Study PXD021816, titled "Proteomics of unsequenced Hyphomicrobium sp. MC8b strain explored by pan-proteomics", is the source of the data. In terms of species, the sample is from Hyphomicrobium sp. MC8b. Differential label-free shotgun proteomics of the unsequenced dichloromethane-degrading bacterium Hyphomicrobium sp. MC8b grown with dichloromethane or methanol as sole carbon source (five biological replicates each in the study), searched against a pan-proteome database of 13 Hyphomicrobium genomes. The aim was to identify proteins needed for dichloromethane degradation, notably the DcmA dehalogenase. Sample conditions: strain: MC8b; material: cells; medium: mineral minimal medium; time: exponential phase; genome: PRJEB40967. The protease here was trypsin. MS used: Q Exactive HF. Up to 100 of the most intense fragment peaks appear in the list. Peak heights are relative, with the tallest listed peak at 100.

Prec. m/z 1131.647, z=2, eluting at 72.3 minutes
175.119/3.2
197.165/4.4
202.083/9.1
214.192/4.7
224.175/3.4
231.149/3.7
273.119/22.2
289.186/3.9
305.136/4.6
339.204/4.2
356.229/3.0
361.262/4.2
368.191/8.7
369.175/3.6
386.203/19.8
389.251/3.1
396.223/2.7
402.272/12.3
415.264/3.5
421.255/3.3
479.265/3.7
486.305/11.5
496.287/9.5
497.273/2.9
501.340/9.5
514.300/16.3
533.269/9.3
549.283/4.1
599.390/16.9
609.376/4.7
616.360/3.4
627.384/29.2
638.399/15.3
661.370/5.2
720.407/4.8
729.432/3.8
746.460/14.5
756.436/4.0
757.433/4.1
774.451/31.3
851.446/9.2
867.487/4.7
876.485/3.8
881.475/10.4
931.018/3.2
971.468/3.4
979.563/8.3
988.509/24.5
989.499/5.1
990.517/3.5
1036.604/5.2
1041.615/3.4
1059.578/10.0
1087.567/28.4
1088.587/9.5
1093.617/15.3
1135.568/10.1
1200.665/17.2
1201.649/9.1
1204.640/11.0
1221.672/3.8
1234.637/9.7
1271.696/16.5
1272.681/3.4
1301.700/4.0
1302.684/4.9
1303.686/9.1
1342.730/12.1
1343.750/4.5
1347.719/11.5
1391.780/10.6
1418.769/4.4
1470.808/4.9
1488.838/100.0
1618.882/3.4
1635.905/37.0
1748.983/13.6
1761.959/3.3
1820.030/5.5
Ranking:
  KINSAIFPGIQGGPLMHVIAAK (confidence 99%)
Elemental formula: C104H172N28O26S | Calculated mass: 2261.2718 Da | Cleavages seen: 14 of 21 | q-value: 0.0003 | Source protein: Serine hydroxymethyltransferase (glyA, N0BCL8) | Protein positions: 262-283
Matched peaks: 202.083 int. NS; 214.192 a2; 224.175 b2-H2O; 273.119 int. NSA; 289.186 y3; 339.204 b3-NH3; 356.229 b3; 386.203 int. INSA; 396.223 int. PGIQ; 402.272 y4; 421.255 int. HVIA; 486.305 a5; 496.287 b5-H2O; 497.273 b5-NH3; 501.340 y5; 514.300 b5; 599.390 a6; 609.376 b6-H2O; 627.384 b6; 638.399 y6; 746.460 a7; 756.436 b7-H2O; 757.433 b7-NH3; 774.451 b7; 881.475 b17²⁺; 931.018 b18²⁺; 979.563 y9; 1036.604 y10; 1041.615 b10; 1093.617 y11; 1204.640 y12-NH3; 1221.672 y12; 1391.780 y14; 1488.838 y15; 1618.882 y16-NH3; 1635.905 y16; 1748.983 y17; 1761.959 b17; 1820.030 y18